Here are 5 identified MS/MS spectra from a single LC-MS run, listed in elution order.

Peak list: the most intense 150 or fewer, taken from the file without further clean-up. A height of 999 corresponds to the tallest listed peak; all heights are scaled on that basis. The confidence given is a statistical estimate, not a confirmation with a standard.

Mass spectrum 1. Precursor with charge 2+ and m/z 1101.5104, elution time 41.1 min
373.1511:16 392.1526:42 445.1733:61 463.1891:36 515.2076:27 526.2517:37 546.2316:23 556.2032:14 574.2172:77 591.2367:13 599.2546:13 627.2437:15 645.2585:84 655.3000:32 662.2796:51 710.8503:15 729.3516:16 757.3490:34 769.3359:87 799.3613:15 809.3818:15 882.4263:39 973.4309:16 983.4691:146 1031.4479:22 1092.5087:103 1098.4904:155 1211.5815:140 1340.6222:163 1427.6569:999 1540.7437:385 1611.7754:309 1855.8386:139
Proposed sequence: QAFDEAISELDTLNEESYK (99%)
Error: +2.3 ppm
Backbone bonds with an ion: 12 of 18
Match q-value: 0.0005
Stretches of unproven order: Q1-F3, D4-E5, E16-K19
Fragment matches:
m/z 1427.6569: y12
m/z 1540.7437: y13
m/z 1611.7754: y14
m/z 1340.6222: y11
m/z 1098.4904: y9
m/z 983.4691: y8
m/z 1211.5815: y10
m/z 1855.8386: y16
m/z 1092.5087: precursor-H2O^2
m/z 769.3359: y6
m/z 645.2585: b6-NH3
m/z 574.2172: b5-NH3
m/z 445.1733: b4-NH3
m/z 662.2796: b6
m/z 882.4263: y7
m/z 526.2517: y4
m/z 757.3490: b7-H2O
m/z 655.3000: y5
m/z 973.4309: b9-H2O
m/z 591.2367: b5

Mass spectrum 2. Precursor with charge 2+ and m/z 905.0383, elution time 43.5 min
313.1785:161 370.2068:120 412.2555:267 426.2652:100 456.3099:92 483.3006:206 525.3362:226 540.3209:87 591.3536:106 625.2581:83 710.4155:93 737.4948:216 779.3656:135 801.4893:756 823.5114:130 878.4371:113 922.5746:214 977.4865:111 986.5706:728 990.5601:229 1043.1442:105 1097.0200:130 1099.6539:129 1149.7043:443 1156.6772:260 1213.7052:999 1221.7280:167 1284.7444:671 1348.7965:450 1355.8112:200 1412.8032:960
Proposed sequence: VAILGAAGGIGQPLALLM[Oxidation]K (90%)
Error: +1.5 ppm
Backbone bonds with an ion: 8 of 18
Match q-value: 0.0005
Stretches of unproven order: V1-L4, G5-A6, G11-Q12, P13-L14, A15-K19
Fragment matches:
m/z 1213.7052: y12
m/z 1412.8032: y15
m/z 801.4893: y7
m/z 986.5706: y9
m/z 1284.7444: y13
m/z 1348.7965: y15-CH4SO
m/z 1149.7043: y12-CH4SO
m/z 1156.6772: y11
m/z 990.5601: b12-H2O
m/z 525.3362: b6
m/z 737.4948: y7-CH4SO
m/z 922.5746: y9-CH4SO
m/z 823.5114: b10
m/z 1099.6539: y10
m/z 591.3536: y5
m/z 710.4155: b9

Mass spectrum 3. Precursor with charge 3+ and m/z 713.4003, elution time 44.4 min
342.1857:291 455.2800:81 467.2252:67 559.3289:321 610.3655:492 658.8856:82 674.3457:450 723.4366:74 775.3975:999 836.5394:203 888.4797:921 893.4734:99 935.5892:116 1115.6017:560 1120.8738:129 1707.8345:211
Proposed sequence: LDILVNNAGIGGIITDAEALR (90%)
Error: +2.2 ppm
Backbone bonds with an ion: 6 of 20
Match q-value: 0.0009
Stretches of unproven order: L1-L4, V5-I10, G11-I13, A17-R21
Fragment matches:
m/z 775.3975: y7
m/z 888.4797: y8
m/z 1115.6017: y11
m/z 674.3457: y6
m/z 559.3289: y5
m/z 893.4734: b9-NH3
m/z 455.2800: b4

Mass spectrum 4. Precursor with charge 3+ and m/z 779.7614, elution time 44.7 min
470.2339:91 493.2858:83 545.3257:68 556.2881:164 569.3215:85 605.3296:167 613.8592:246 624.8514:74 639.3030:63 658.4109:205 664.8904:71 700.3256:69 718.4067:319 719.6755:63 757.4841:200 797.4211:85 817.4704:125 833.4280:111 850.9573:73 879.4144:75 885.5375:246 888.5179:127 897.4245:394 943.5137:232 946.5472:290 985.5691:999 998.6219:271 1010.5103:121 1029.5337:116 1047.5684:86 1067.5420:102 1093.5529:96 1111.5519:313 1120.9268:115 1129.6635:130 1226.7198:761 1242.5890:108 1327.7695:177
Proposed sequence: HIGM[Oxidation]IAGGSGITPMLQVIDAIVK (90%)
Error: +1.2 ppm
Backbone bonds with an ion: 9 of 22
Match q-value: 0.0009
Taxon: Arabidopsis thaliana
Stretches of unproven order: H1-G10, D19-K23
Fragment matches:
m/z 1226.7198: y11
m/z 897.4245: b10
m/z 1111.5519: b12
m/z 998.6219: y9
m/z 613.8592: y11^2
m/z 885.5375: y8
m/z 658.4109: y6
m/z 757.4841: y7
m/z 1327.7695: y12
m/z 556.2881: b12^2
m/z 1129.6635: y10
m/z 1010.5103: b11
m/z 833.4280: b10-CH4SO
m/z 1093.5529: b12-H2O
m/z 879.4144: b10-H2O
m/z 545.3257: y5

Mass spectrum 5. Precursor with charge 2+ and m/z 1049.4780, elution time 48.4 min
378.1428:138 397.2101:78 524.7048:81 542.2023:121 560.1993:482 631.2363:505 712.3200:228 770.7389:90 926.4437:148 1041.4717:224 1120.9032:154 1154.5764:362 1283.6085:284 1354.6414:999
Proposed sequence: [Gln->pyro-Glu]-QAFDDAIAELDTLGEESYK (99%)
Error: -0.6 ppm
Backbone bonds with an ion: 9 of 18
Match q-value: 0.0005
Stretches of unproven order: Q1-D5, T12-L13, G14-E16, S17-K19
Fragment matches:
m/z 1354.6414: y12
m/z 631.2363: b6
m/z 560.1993: b5
m/z 1154.5764: y10
m/z 1283.6085: y11
m/z 712.3200: y6
m/z 1041.4717: y9
m/z 926.4437: y8
m/z 397.2101: y3

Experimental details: The biological source of the sample is Arabidopsis thaliana. Proteins were proteolysed with trypsin. The instrument was Q Exactive.